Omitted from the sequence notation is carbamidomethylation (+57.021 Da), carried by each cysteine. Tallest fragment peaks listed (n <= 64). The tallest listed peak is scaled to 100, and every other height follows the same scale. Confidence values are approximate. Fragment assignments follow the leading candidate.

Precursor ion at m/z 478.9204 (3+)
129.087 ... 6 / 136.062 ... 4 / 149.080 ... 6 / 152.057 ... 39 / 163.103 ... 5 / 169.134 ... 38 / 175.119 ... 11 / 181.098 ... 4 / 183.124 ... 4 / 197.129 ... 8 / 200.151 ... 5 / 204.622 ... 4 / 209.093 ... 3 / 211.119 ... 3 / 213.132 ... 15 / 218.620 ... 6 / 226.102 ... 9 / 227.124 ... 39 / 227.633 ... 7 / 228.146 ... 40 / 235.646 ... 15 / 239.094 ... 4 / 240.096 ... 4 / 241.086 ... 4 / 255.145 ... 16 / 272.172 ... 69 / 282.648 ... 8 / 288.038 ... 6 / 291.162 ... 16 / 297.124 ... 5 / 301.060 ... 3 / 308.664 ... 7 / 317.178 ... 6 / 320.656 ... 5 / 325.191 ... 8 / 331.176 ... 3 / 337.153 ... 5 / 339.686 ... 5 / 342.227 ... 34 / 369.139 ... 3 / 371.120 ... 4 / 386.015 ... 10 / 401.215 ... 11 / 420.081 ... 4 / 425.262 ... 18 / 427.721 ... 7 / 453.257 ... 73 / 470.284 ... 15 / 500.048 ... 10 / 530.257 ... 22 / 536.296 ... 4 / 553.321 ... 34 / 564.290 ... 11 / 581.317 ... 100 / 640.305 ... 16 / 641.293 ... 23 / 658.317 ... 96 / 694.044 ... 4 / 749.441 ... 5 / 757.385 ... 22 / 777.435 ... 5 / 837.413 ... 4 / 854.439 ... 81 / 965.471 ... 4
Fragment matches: 163.103 is b3 2+, 169.134 is internal-PV-CO, 175.119 is y1, 197.129 is internal-PV, 200.151 is a2, 211.119 is b2-NH3, 218.620 is b4-NH3 2+, 228.146 is b2, 255.145 is y2-NH3, 272.172 is y2, 282.648 is b5-NH3 2+, 291.162 is b5 2+, 320.656 is y5-H2O 2+, 331.176 is b6-NH3 2+, 339.686 is b6 2+, 401.215 is y3, 425.262 is a4, 427.721 is y7 2+, 453.257 is b4, 530.257 is y4, 553.321 is a5, 564.290 is b5-NH3, 581.317 is b5, 640.305 is y5-H2O, 641.293 is y5-NH3, 658.317 is y5, 749.441 is a7, 757.385 is y6, 777.435 is b7, 837.413 is y7-NH3, 854.439 is y7, 965.471 is y8-NH3
Best match: RAPQQPVQEEPR
Assignment confidence: high, 99%
PTMs: none
Elemental formula: C60H99N21O20
Mass error: +1.3 ppm
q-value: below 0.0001
Protein match: Cell division protein FtsZ (ftsZ, Q57C84)
Taxon: Brucella abortus
Precursor neutral mass: 1433.739 Da
Order not shown by the fragments: R1-A2

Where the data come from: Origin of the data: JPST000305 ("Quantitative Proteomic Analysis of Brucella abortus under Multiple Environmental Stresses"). Organism: Brucella abortus. Recorded for this sample: strain: 104-M; material: cells. The peptides result from digestion with trypsin. Analysis was carried out on Q Exactive.